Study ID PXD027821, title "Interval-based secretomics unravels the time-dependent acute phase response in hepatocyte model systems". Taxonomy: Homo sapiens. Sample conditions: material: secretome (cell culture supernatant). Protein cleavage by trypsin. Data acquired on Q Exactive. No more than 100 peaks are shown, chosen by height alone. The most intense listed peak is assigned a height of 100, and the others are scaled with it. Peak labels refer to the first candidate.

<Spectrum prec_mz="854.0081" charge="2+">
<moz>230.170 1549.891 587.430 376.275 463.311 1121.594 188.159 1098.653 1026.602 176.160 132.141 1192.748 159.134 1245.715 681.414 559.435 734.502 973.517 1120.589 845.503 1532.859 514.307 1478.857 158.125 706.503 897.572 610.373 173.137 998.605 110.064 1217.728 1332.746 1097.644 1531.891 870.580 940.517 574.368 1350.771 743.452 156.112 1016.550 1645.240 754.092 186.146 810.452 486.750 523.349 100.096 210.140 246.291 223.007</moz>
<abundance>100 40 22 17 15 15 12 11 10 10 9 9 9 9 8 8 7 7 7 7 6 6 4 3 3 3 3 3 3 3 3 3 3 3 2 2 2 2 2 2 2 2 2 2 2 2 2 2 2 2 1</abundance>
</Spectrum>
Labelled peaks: 376.275 y1 +K[TMT6plex], 463.311 y2 +S, 610.373 y3 +F, 681.414 y4 +A, 810.452 y5 +E, 973.517 y6 +Y, 1120.589 y7 +F, 587.430 b1 +[TMT6plex]-K[TMT6plex], 734.502 b2 +F, 897.572 b3 +Y, 1026.602 b4 +E, 1097.644 b5 +A, 559.435 a1, 706.503 a2, 998.605 a4, 845.503 precursor-NH3++, 230.170 tag ion
Rank 1: [TMT6plex]-K[TMT6plex]FYEAFSK[TMT6plex] (confidence 99%)
Molecular formula: C74[13C]12H130N13[15N]3O19; Cleavages seen: 7 of 7; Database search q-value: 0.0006; Measured neutral mass: 1706.002 Da; Stretches of unproven order: none